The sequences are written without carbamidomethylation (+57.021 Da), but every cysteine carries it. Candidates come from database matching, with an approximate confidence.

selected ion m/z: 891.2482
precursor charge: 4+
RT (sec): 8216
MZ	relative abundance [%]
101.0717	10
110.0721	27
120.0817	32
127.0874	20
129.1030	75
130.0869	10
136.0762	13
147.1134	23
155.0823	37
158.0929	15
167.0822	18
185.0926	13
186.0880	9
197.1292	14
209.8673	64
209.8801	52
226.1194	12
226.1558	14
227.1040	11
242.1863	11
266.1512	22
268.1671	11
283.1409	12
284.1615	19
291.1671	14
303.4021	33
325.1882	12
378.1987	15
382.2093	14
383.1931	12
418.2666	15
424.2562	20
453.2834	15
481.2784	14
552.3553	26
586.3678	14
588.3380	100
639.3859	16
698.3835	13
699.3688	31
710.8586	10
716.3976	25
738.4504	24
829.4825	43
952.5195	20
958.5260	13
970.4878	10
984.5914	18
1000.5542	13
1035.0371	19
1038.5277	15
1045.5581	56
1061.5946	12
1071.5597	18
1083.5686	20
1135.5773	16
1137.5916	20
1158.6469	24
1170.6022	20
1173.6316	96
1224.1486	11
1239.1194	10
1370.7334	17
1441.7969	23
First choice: NAPVVQQSDVVFVSVKPQVVPSVLSEIQPLSSGK (confidence 0.90)
Formula: C160H265N41O50; From protein: Pyrroline-5-carboxylate reductase (P5cr-2, Q9VEJ3); Protein positions: 60-93; Taxon: Drosophila melanogaster
Fragment matches: 101.0717 is imm Q, 120.0817 is imm F, 129.1030 is y1-H2O, 130.0869 is y1-NH3, 147.1134 is y1, 158.0929 is a2, 186.0880 is b2, 266.1512 is VPS-H2O internal, 268.1671 is APV internal, 283.1409 is b3, 284.1615 is VPS internal, 291.1671 is y3, 325.1882 is PQV internal, 378.1987 is y4, 382.2093 is b4, 424.2562 is PVVQ internal, 453.2834 is a5, 481.2784 is b5, 588.3380 is y6, 698.3835 is y7-H2O, 699.3688 is y7-NH3, 716.3976 is y7, 829.4825 is y8, 958.5260 is y9, 1038.5277 is b10, 1045.5581 is y10, 1137.5916 is b11, 1158.6469 is y11, 1441.7969 is y14

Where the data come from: The origin of the sample is Drosophila melanogaster. Digestion of the proteins employed trypsin. Fragmentation | HCD.